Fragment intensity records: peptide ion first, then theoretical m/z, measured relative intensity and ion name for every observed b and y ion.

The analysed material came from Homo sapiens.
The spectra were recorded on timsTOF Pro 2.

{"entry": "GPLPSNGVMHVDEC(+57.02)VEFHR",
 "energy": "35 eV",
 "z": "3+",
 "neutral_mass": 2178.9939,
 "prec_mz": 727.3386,
 "mz_array": [459.246, 588.289, 664.296, 667.314, 687.357, 807.861, 847.388, 908.399, 956.925, 976.431, 990.483, 1013.467, 1091.458, 1190.526, 1327.585],
 "intensity_array": [46, 21, 63, 66, 51, 71, 40, 5, 100, 74, 27, 53, 54, 49, 53],
 "assignment": ["y3", "y4", "y10++", "b13++", "y5", "y13++", "y6", "y15++", "y16++", "y7", "b10", "y17++", "y8", "y9", "y10"]}

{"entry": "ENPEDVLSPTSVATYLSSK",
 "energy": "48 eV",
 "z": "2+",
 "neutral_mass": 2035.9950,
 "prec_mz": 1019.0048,
 "mz_array": [434.261, 470.188, 585.215, 597.324, 684.284, 698.372, 769.409, 797.368, 868.477, 884.400, 955.509, 1056.557, 1153.610, 1240.642, 1353.726, 1452.794],
 "intensity_array": [34, 100, 37, 43, 45, 61, 39, 54, 34, 65, 45, 31, 30, 84, 59, 21],
 "assignment": ["y4", "b4", "b5", "y5", "b6", "y6", "y7", "b7", "y8", "b8", "y9", "y10", "y11", "y12", "y13", "y14"]}

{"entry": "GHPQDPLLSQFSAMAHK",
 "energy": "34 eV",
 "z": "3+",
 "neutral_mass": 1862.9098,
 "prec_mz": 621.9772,
 "mz_array": [284.172, 355.209, 396.197, 420.199, 429.727, 486.249, 535.226, 537.272, 557.286, 560.284, 632.279, 644.318, 745.363, 791.387, 835.422, 858.447, 919.445, 945.479, 1006.477, 1073.537, 1119.562, 1329.698],
 "intensity_array": [45, 40, 31, 60, 38, 43, 31, 33, 56, 47, 58, 92, 100, 44, 23, 57, 34, 17, 32, 34, 30, 28],
 "assignment": ["y2", "y3", "y7++", "b4", "b8++", "y4", "b5", "b10++", "y5", "y10++", "b6", "y6", "b7", "y7", "y15++", "b8", "y8", "b9", "y9", "b10", "y10", "y12"]}

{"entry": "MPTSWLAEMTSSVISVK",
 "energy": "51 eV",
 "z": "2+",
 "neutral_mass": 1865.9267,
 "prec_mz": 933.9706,
 "mz_array": [229.101, 246.181, 330.148, 333.213, 417.180, 446.297, 545.366, 603.260, 716.344, 719.430, 787.381, 820.477, 916.423, 951.518, 1047.464, 1080.561, 1151.598, 1235.543, 1264.682, 1537.793],
 "intensity_array": [90, 61, 80, 70, 25, 50, 77, 59, 50, 73, 72, 55, 61, 66, 100, 46, 54, 45, 17, 36],
 "assignment": ["b2", "y2", "b3", "y3", "b4", "y4", "y5", "b5", "b6", "y7", "b7", "y8", "b8", "y9", "b9", "y10", "y11", "b11", "y12", "y14"]}

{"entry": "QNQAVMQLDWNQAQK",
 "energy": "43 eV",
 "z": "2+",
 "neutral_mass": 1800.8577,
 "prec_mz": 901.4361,
 "mz_array": [243.109, 346.208, 442.204, 474.267, 541.273, 588.310, 672.313, 774.389, 889.416, 1002.500, 1130.559, 1261.599, 1328.605],
 "intensity_array": [46, 89, 51, 54, 100, 54, 55, 59, 45, 15, 39, 68, 51],
 "assignment": ["b2", "y3", "b4", "y4", "b5", "y5", "b6", "y6", "y7", "y8", "y9", "y10", "b11"]}

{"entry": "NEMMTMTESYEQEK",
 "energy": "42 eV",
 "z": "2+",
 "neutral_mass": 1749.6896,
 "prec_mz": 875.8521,
 "mz_array": [244.093, 375.133, 404.214, 506.174, 533.257, 607.221, 738.262, 783.352, 912.395, 1013.442, 1144.483, 1245.530, 1507.611],
 "intensity_array": [54, 99, 50, 49, 43, 46, 17, 43, 61, 100, 46, 26, 65],
 "assignment": ["b2", "b3", "y3", "b4", "y4", "b5", "b6", "y6", "y7", "y8", "y9", "y10", "y12"]}

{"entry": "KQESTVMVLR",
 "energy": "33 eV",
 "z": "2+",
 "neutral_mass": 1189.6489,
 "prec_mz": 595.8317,
 "mz_array": [257.161, 288.203, 386.203, 387.271, 473.235, 518.312, 574.283, 617.380, 673.352, 718.428, 804.392, 805.460, 903.460, 934.503, 1016.544, 1062.561],
 "intensity_array": [9, 9, 7, 7, 9, 49, 6, 22, 5, 14, 4, 48, 7, 100, 2, 63],
 "assignment": ["b2", "y2", "b3", "y3", "b4", "y4", "b5", "y5", "b6", "y6", "b7", "y7", "b8", "y8", "b9", "y9"]}

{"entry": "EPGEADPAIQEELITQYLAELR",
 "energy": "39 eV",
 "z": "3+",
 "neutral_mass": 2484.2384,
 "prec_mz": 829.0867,
 "mz_array": [417.246, 488.283, 764.430, 767.321, 880.405, 892.489, 993.536, 1008.463, 1106.620, 1266.548, 1348.747, 1379.633],
 "intensity_array": [36, 86, 58, 45, 100, 67, 27, 99, 53, 38, 57, 40],
 "assignment": ["y3", "y4", "y6", "b8", "b9", "y7", "y8", "b10", "y9", "b12", "y11", "b13"]}